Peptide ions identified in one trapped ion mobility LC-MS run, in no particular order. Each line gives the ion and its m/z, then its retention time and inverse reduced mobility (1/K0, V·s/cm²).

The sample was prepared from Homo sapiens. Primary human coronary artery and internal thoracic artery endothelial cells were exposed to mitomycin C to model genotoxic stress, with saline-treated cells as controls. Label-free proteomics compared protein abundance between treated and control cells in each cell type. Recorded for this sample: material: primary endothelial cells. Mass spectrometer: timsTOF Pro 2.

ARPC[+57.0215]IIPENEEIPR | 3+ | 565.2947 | 26.9 min | 0.846
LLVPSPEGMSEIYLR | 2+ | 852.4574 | 54.8 min | 1.096
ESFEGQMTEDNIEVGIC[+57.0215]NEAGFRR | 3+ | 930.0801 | 41.0 min | 1.068
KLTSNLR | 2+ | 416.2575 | 7.6 min | 0.814
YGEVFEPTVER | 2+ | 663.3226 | 26.9 min | 0.949
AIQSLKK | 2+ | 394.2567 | 6.8 min | 0.760
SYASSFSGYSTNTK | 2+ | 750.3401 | 18.3 min | 1.004
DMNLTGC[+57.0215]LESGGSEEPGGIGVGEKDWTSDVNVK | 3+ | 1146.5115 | 46.4 min | 1.115
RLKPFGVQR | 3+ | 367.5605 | 11.2 min | 0.732
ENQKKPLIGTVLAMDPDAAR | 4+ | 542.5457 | 38.5 min | 0.866
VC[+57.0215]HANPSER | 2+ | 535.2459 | 5.4 min | 0.849
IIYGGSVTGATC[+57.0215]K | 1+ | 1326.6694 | 18.2 min | 1.546
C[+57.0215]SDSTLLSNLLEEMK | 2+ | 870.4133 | 60.7 min | 1.122
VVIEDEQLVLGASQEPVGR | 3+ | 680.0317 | 42.1 min | 0.983
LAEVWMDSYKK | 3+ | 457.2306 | 26.9 min | 0.770
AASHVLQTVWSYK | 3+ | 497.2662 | 32.0 min | 0.778
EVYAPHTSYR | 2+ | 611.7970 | 10.8 min | 0.919
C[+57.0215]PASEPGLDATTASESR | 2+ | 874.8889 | 15.1 min | 1.076
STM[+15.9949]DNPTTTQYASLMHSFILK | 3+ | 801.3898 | 52.6 min | 1.032
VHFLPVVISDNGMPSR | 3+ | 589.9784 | 44.9 min | 0.817
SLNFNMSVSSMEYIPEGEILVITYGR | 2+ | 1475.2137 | 61.9 min | 1.417
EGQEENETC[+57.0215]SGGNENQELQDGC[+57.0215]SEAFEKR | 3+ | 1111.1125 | 17.3 min | 1.050
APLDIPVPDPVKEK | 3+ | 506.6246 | 39.9 min | 0.846
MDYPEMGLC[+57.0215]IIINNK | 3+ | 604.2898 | 55.0 min | 0.902
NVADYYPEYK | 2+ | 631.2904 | 21.3 min | 0.929
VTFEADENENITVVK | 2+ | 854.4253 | 31.0 min | 1.090
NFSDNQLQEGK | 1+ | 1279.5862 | 12.8 min | 1.540
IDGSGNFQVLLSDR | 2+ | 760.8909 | 40.7 min | 1.030
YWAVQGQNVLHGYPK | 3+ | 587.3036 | 32.0 min | 0.905
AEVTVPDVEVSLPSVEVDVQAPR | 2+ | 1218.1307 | 55.6 min | 1.306
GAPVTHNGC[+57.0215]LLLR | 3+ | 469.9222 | 21.9 min | 0.773
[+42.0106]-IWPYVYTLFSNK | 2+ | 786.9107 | 32.1 min | 1.047
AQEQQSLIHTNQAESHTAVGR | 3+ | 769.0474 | 12.8 min | 0.991
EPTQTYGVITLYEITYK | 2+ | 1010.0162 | 54.5 min | 1.189
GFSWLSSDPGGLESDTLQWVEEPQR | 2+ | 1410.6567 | 60.1 min | 1.369
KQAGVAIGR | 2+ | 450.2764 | 8.1 min | 0.804
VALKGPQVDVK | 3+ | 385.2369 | 17.7 min | 0.770
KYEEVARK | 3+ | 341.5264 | 5.5 min | 0.677
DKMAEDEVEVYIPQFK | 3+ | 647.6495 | 47.2 min | 0.890
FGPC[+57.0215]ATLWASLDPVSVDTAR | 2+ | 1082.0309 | 59.3 min | 1.231
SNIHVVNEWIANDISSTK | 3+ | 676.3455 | 39.3 min | 0.883
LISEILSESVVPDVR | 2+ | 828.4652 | 53.2 min | 1.131
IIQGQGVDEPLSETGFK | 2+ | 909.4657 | 33.2 min | 1.110
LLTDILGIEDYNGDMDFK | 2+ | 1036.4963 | 59.7 min | 1.198
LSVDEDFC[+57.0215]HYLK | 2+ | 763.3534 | 37.4 min | 1.069
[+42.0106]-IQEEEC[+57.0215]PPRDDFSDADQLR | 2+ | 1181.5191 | 23.4 min | 1.226
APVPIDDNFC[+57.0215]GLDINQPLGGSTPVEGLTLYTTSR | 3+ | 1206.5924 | 60.1 min | 1.201
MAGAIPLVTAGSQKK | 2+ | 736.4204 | 26.5 min | 1.089
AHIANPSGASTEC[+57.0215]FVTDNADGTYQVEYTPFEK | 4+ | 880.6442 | 41.6 min | 1.017
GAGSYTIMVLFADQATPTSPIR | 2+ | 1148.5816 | 59.9 min | 1.269
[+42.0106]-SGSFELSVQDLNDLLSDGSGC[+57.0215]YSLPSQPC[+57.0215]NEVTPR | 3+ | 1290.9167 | 62.3 min | 1.255
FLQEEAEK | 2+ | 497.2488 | 11.7 min | 0.872
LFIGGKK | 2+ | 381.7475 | 11.2 min | 0.762
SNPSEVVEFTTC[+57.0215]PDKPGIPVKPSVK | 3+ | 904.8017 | 34.9 min | 1.046
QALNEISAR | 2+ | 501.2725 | 13.9 min | 0.858
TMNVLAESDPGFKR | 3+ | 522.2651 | 26.5 min | 0.847
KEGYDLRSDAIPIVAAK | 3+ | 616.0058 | 32.7 min | 0.834
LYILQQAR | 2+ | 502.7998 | 26.9 min | 0.867
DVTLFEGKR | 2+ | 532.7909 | 20.7 min | 0.896
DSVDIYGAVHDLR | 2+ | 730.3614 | 34.7 min | 1.063
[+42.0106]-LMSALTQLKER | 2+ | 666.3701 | 56.9 min | 1.015
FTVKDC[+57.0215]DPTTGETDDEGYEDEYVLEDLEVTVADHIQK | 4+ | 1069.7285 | 59.9 min | 1.128
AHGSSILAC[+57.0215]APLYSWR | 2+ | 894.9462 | 44.7 min | 1.125
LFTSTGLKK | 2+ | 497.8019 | 14.4 min | 0.872